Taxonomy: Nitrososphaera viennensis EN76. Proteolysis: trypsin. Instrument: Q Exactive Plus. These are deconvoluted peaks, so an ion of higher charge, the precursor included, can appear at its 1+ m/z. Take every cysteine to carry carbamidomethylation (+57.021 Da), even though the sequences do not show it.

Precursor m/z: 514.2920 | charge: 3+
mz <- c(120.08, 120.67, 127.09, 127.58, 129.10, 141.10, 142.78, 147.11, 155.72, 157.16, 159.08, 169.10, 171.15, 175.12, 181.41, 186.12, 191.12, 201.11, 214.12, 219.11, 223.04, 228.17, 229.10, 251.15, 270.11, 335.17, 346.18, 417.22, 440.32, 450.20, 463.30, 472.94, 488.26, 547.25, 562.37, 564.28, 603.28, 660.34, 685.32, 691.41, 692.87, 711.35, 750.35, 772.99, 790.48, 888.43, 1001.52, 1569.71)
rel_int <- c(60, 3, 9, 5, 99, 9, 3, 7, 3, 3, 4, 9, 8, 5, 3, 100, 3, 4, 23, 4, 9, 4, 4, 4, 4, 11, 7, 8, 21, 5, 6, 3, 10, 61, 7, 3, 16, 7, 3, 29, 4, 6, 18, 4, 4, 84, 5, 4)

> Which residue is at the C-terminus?
Lysine (K)

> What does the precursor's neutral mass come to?
With 1.00728 as the proton mass, (m/z − 1.00728) × 3 = 1539.854 Da.

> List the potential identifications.
NVVVKIPMLPDGMK
Match probability: 99%
Competing matches: none found

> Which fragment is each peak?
[(186.12, "a2"), (129.10, "y1-H2O"), (888.43, "y8"), (547.25, "y5"), (214.12, "b2"), (440.32, "int. VVKI"), (335.17, "y3"), (660.34, "y6"), (147.11, "y1"), (1001.52, "y9"), (450.20, "y4"), (228.17, "int. VK"), (201.11, "int. PM-CO"), (229.10, "int. PM"), (270.11, "int. PDG")]